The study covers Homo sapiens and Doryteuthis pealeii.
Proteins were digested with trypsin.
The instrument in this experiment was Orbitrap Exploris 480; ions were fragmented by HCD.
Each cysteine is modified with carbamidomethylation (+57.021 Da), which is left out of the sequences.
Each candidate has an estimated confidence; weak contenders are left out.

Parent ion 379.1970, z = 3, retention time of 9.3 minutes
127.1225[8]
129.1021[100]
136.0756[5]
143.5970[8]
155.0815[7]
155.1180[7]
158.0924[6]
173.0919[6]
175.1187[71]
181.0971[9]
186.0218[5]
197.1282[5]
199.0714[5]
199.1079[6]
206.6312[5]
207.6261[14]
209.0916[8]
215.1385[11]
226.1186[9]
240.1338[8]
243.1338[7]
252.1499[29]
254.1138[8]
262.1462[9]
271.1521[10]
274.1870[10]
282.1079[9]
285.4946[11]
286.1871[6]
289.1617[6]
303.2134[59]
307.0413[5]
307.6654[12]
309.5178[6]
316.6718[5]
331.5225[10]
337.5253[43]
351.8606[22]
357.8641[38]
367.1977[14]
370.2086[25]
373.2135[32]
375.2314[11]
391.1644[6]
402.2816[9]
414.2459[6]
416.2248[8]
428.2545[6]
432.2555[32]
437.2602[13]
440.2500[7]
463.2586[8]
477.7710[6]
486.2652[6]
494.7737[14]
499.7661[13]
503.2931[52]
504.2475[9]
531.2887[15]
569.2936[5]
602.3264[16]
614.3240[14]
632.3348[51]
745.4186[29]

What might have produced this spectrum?
1) M[Oxidation]DKLEAEKR - confident, 99%

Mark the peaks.
175.1187 y1
303.2134 y2
503.2931 y4
632.3348 y5
357.8641 p-CH4SO(3+)
432.2555 y3
373.2135 y6(2+)
252.1499 y4(2+)
745.4186 y6
207.6261 y3-H2O(2+)
614.3240 y5-H2O
494.7737 y8(2+)
437.2602 y7(2+)
307.6654 y5-H2O(2+)
215.1385 internal LE-CO
504.2475 b4
143.5970 y2-NH3(2+)
243.1338 internal LE
440.2500 b4-CH4SO
414.2459 y3-H2O
428.2545 y7-H2O(2+)
486.2652 y4-NH3
286.1871 y2-NH3
158.0924 y1-NH3
391.1644 b3
316.6718 y5(2+)
199.0714 b2-CH4SO
569.2936 b5-CH4SO

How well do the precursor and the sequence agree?
Expected m/z 379.1974; deviation -1.0 ppm.